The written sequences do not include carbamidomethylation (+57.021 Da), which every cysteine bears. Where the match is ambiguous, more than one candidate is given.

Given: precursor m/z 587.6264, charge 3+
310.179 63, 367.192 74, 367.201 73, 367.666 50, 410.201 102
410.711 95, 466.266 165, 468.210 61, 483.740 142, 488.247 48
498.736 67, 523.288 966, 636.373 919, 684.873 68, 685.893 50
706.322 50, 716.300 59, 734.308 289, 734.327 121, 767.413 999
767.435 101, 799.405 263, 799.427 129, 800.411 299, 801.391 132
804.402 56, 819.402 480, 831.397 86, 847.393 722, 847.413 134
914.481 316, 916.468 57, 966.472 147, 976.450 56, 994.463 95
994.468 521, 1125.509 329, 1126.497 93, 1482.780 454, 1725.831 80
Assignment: YDN[+0.9840]RPSLFMLGVGYK [leaning, 80%]
Observed mass: 1759.857 Da
Annotation: y2 at 310.179, y3 at 367.201, y4 at 466.266, y5 at 523.288, y6 at 636.373, b6-H2O at 716.300, b6 at 734.308, y7 at 767.413, y14(2+) at 799.405, a7 at 819.402, b7 at 847.393, y8 at 914.481, a8 at 966.472, b8-H2O at 976.450, b8 at 994.463, b9 at 1125.509, y13 at 1482.780

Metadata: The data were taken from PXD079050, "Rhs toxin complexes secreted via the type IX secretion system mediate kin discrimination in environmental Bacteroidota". The material is from Chryseobacterium nematophagum. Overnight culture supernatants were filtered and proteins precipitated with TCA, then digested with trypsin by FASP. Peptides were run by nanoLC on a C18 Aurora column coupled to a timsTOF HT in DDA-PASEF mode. The sample: material: culture supernatant (secreted proteins); genotype: wild type; time: overnight culture; extract: TCA precipitation. Peptides were generated by digestion with trypsin. For these measurements the instrument was timsTOF HT.